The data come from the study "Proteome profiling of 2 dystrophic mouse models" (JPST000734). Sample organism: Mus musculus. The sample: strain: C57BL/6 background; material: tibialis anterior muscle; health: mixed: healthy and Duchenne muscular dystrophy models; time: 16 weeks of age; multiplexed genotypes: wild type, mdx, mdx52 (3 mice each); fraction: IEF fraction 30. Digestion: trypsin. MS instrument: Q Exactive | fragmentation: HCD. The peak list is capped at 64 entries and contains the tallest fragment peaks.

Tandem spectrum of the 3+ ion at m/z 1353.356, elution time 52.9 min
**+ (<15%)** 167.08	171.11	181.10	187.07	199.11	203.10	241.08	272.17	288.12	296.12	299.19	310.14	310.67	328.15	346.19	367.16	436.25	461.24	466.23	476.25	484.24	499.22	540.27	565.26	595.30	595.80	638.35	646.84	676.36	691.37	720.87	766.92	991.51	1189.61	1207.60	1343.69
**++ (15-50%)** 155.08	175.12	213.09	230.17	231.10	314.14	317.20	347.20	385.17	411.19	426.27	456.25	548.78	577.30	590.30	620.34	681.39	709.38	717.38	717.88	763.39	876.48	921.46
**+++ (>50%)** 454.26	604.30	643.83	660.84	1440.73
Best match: (tmt)-PETRYMSLAIC(cam)ELDNDRPGLGPGPLVAAAC(cam)SDGAVR
Match confidence: 0.45
Not ruled out: n/a
Observed mass: 4057.046 Da
Peaks accounted for: y1+ (175.12); cleaved tag (230.17); y12++ (595.30); y6+ (604.30); y13++ (643.83); y15++ (720.87); b5+ (876.48); y12+ (1189.61); y14+ (1343.69); y15+ (1440.73)